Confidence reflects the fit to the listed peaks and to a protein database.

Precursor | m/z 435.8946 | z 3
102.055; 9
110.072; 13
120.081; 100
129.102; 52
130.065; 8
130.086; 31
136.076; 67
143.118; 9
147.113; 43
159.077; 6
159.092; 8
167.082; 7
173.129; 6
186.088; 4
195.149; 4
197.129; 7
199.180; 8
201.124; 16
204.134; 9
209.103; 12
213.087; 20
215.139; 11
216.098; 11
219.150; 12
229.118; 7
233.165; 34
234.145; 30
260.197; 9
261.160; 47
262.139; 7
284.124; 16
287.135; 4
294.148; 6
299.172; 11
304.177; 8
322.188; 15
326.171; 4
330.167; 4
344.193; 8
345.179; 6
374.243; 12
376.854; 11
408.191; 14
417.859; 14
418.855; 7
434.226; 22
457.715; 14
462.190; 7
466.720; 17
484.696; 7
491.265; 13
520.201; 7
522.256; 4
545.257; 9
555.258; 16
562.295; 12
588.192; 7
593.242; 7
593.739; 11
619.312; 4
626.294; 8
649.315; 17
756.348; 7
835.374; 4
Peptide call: FLIPN(deam)ASQAESK
Assignment confidence: 98%
Theoretical neutral mass: 1304.6612 Da
Mass error: +0.6 ppm
Share of listed intensity explained: 55%
Cleavages seen: 7 of 11
Protein: 14-3-3 protein zeta/delta (YWHAZ, P63104)
Position in protein: 104-115
Taxon: Homo sapiens
Precursor neutral mass: 1304.662 Da
Fragment ions:
120.081,immonium F
129.102,y1-H2O
261.160,b2
147.113,y1
233.165,a2
130.086,y1-NH3
234.145,y2
434.226,y4
213.087,PN(deam) internal
649.315,y6
466.720,y9++
284.124,PN(deam)A internal
457.715,y9-H2O++
374.243,b3
209.103,y4-NH3++
216.098,SQ internal
545.257,y5-NH3
102.055,immonium E
345.179,y3-H2O
159.077,AS internal
835.374,y8
326.171,IPN(deam) internal
287.135,ASQ internal

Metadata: Derived from Homo sapiens. Sample details: material: colorectal tissue, microdissected cells (FFPE); clinical group: adenoma. The proteins were cleaved with trypsin. Fragment ions were generated by HCD.